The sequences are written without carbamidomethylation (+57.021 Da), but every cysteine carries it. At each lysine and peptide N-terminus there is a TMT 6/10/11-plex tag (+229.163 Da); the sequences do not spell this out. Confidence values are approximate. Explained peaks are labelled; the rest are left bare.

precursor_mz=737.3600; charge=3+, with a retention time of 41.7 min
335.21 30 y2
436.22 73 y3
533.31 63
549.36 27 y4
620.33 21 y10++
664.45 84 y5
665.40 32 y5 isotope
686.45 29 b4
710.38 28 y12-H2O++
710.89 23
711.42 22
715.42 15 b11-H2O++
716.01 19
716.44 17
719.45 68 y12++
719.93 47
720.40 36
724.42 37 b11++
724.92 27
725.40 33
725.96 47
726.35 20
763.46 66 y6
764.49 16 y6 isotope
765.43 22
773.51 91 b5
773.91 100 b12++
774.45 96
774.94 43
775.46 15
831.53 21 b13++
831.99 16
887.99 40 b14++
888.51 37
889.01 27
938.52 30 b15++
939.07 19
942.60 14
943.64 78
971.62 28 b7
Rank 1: VTQQSPTSM(ox)NQVN(deam)LTCR 98%
Modifications: oxidation on M9 and deamidation on N13
Mass error: -4.0 ppm
Matched intensity: 54%
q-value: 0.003
Measured neutral mass: 2209.058 Da

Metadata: The sample: organism: Mus musculus; material: cerebral cortex; time: adult; extract: N-glycopeptides (HILIC and multi-lectin enrichment, PNGase F deglycosylated); fraction: 8. Proteins were cut into peptides with trypsin. Spectra were acquired by CID fragmentation; the instrument was Orbitrap Fusion Lumos. Fragments were measured at unit resolution, so match them within 0.5 m/z.